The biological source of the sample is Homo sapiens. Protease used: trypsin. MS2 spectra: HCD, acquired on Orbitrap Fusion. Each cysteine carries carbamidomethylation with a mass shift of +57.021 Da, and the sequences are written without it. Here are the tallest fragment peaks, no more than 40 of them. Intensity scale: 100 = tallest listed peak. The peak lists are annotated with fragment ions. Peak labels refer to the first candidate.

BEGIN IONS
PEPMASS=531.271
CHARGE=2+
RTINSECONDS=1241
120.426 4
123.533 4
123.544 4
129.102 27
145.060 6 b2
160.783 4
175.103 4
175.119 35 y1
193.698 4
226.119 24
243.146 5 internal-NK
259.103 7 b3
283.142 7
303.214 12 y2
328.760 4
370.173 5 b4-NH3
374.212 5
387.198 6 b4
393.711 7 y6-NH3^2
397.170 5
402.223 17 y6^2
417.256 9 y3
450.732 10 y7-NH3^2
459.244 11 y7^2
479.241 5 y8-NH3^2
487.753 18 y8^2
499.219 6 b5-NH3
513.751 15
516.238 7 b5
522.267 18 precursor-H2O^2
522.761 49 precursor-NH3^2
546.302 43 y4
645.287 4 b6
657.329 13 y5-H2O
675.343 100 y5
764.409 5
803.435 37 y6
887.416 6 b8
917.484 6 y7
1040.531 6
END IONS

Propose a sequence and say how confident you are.
SGNKEENKR
Match probability: 99%

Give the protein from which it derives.
Dual specificity mitogen-activated protein kinase kinase 7 (MAP2K7, O14733), residues 154 to 162.

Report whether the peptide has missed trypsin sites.
It contains 2, located after K4 and K8.

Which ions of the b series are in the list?
b2, b3, b4, b5, b6 and b8.